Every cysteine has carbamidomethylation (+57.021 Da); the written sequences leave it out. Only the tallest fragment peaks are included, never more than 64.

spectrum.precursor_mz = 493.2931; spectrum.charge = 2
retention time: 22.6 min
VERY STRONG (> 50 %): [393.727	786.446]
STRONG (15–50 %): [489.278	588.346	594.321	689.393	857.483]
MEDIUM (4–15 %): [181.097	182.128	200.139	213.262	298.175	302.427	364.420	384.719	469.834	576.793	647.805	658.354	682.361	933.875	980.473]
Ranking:
* KAPTVLNSR (confidence 0.99)
Modified residues: none; Chemical formula: C42H76N14O13; Monoisotopic mass: 984.5716 Da; Matched intensity: 76%; Bond coverage: 5 of 8; Order taken from the database: L6-R9
Explained peaks: {"182.128": "b2-H2O", "200.139": "b2", "298.175": "PTV internal", "384.719": "y7-H2O 2+", "393.727": "y7 2+", "489.278": "y4", "588.346": "y5", "689.393": "y6", "786.446": "y7", "857.483": "y8"}

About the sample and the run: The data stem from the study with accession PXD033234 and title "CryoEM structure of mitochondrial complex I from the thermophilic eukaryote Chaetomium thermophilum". Sample from Thermochaetoides thermophila. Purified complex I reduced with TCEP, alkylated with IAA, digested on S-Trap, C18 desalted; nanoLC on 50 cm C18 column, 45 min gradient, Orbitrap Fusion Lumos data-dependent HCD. Conditions of this sample: material: purified mitochondrial complex I. Digestion protease: trypsin. Run on Orbitrap Fusion Lumos, fragmented with HCD.